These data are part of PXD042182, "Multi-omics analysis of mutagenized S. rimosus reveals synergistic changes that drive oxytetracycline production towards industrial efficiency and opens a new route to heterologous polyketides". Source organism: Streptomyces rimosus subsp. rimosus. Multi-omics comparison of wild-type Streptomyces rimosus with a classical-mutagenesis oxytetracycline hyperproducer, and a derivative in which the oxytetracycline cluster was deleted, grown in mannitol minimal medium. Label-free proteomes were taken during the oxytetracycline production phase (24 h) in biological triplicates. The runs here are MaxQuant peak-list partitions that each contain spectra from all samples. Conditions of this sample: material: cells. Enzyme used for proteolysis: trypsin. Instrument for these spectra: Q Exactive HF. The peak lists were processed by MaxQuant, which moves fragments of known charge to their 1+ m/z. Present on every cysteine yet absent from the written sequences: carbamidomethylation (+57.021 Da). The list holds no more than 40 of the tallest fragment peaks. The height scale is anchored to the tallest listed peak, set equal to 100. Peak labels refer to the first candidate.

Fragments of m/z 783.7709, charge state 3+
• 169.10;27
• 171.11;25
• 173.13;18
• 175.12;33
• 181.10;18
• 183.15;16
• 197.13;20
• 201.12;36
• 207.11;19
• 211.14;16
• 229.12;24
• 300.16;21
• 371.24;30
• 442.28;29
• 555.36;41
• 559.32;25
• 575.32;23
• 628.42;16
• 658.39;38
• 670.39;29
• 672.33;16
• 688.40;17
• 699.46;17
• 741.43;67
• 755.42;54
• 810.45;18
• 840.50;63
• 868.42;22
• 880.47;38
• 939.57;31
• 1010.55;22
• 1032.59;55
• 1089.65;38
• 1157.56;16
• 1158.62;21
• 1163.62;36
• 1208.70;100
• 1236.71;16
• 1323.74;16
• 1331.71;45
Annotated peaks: {"175.12": "y1 +R", "371.24": "y3 +PV", "442.28": "y4 +A", "555.36": "y5 +L", "670.39": "y6 +D", "741.43": "y7 +A", "840.50": "y8 +V", "939.57": "y9 +V", "1208.70": "y12 +PTA", "171.11": "b2 +AV", "810.45": "b10", "300.16": "ADL internal"}
Candidate peptides:
- AVQGLGGGGLMSLPTAVVADLAPVR (prob. 90%)
Modifications: none
Chemical formula: C103H177N29O31S
Theoretical neutral mass: 2348.2886 Da
Explained intensity: 40%
Bonds covered: 11 of 24
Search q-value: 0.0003
From protein: Multidrug resistance protein 3 (bmr1, A0ABY3YSV2)
Protein positions: 121-145
Species: Streptomyces rimosus